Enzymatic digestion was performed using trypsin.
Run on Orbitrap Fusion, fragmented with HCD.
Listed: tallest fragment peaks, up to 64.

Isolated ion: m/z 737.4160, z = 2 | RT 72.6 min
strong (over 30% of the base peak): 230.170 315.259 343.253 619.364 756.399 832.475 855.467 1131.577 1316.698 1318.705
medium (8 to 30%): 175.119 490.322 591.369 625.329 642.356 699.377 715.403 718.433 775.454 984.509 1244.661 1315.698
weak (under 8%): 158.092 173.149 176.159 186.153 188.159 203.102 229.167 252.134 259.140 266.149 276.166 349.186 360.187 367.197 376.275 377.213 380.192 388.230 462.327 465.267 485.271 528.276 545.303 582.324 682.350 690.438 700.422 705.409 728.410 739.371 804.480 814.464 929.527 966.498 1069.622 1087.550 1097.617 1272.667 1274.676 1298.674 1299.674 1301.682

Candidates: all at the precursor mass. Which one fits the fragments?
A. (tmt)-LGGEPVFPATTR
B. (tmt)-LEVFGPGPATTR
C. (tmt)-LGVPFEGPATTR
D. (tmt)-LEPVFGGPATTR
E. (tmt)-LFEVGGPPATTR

Option E. Matching b and y ions: 8 for A, 12 for B, 8 for C, 8 for D and 18 for E.

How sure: 99%
Fragment annotation: y1 (175.119), y2 (276.166), y3 (377.213), y5 (545.303), y6 (642.356), y7 (699.377), y8 (756.399), y9 (855.467), y10 (984.509), y11 (1131.577), b1 (343.253), b2 (490.322), b3 (619.364), b4 (718.433), b5 (775.454), b6 (832.475), b7 (929.527), b9 (1097.617), y1-NH3 (158.092), y2-NH3 (259.140), y3-NH3 (360.187), y5-NH3 (528.276), y6-NH3 (625.329), y7-NH3 (682.350), y8-NH3 (739.371), y10-H2O (966.498), b4-H2O (700.422), b6-H2O (814.464), a1 (315.259), a2 (462.327), a3 (591.369), a4 (690.438), a6 (804.480), a9 (1069.622), precursor-H2O 2+ (728.410), TT internal (203.102), GPP internal (252.134), PPA internal (266.149), PPAT internal (367.197), intact tag (230.170)